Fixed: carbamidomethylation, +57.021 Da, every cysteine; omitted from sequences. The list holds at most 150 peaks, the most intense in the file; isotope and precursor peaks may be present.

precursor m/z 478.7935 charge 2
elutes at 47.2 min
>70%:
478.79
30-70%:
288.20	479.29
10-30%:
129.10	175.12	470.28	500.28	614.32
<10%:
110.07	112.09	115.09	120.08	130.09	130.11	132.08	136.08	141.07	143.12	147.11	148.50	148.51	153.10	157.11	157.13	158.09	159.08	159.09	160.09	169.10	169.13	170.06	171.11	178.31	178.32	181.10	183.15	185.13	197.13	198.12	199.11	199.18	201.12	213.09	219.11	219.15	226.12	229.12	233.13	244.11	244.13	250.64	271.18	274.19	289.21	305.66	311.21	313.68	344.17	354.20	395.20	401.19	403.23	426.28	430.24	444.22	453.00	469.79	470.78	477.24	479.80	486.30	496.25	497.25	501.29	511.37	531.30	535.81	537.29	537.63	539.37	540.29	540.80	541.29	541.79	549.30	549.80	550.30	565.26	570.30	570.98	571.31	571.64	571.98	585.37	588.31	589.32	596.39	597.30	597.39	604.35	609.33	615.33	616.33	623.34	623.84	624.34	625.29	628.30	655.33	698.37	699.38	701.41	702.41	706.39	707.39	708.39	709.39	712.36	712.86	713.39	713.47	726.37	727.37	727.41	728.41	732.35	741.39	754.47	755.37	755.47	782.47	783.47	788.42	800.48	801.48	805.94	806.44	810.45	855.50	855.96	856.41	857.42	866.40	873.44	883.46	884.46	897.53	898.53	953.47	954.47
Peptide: RVGLIGWR
Probability: 99%
Chemical formula: C44H73N15O9; Calculated monoisotopic mass: 955.5716 Da; Mass error: +0.9 ppm; Share of listed intensity explained: 42%; Bonds covered: 6 of 7; Neutral mass: 955.572 Da; Stretches of unproven order: G3-L4
Peak annotations: 112.09 imm(R-NH3); 157.11 y1-H2O; 158.09 y1-NH3; 159.09 imm(W); 160.09 imm(W) isotope; 175.12 y1; 344.17 y2-NH3; 401.19 y3-NH3; 426.28 b4; 469.79 prec-H2O^2+; 470.28 prec-NH3^2+; 470.78 prec-NH3^2+ isotope; 478.79 prec^2+; 479.29 prec^2+ isotope; 479.80 prec^2+ 2nd isotope; 511.37 a5; 531.30 y4; 539.37 b5; 596.39 b6; 597.39 b6 isotope; 701.41 y6; 702.41 y6 isotope; 754.47 a7; 755.47 a7 isotope; 782.47 b7; 783.47 b7 isotope; 800.48 y7; 801.48 y7 isotope
Apparently also in the isolation window: TPTGERPSIDKLNPDLR, 4+, precursor 478.01. Ions: 199.11 b2; 288.20 y2; 403.23 y3; 500.28 y4; 614.32 y5; 727.41 y6; 855.50 y7

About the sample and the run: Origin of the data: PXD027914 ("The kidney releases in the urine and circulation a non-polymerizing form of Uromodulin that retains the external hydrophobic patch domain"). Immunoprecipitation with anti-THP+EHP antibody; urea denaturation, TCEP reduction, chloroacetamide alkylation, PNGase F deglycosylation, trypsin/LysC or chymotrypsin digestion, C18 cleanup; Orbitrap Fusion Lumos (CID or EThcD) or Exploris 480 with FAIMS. Sample details: organism: Homo sapiens; method: Orbitrap Fusion Lumos, trypsin digest, EThcD. The peptides result from digestion with trypsin. Fragmentation was done with HCD.